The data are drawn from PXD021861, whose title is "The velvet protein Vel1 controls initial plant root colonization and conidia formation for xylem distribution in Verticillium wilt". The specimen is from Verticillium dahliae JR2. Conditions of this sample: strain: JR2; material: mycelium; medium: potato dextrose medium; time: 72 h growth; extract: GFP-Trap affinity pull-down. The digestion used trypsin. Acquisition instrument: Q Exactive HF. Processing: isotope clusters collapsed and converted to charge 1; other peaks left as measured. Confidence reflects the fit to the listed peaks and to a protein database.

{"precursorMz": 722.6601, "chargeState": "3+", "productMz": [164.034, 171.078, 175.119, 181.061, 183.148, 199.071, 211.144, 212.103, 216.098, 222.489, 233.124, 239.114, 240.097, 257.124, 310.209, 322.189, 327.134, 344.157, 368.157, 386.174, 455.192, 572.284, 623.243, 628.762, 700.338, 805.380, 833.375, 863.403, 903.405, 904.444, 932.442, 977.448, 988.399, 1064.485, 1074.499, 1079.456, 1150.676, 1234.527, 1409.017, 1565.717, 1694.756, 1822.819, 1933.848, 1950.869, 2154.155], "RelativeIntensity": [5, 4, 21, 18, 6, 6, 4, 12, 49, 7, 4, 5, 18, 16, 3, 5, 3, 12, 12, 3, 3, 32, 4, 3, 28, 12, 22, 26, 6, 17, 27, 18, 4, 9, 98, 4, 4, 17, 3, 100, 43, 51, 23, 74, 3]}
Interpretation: SQQQEPLVC(cam)PNYQSYFR plus a sodium ion in place of a proton (+21.982 Da), site not determined, 90%
Annotation: 175.119 = y1+, 322.189 = y2+, 572.284 = y4+, 700.338 = y5+, 863.403 = y6+, 977.448 = y7+, 1074.499 = y8+, 1234.527 = y9+, 1694.756 = y13+, 1822.819 = y14+, 1950.869 = y15+, 216.098 = b2+, 344.157 = b3+, 623.243 = b5+, 833.375 = b7+, 932.442 = b8+, 903.405 = y14-NH3++, 1933.848 = y15-NH3+, 199.071 = b2-NH3+, 327.134 = b3-NH3+, 455.192 = b4-NH3+, 805.380 = a7+, 904.444 = a8+, 183.148 = internal PL-CO, 211.144 = internal PL, 212.103 = internal PN, 257.124 = internal QQ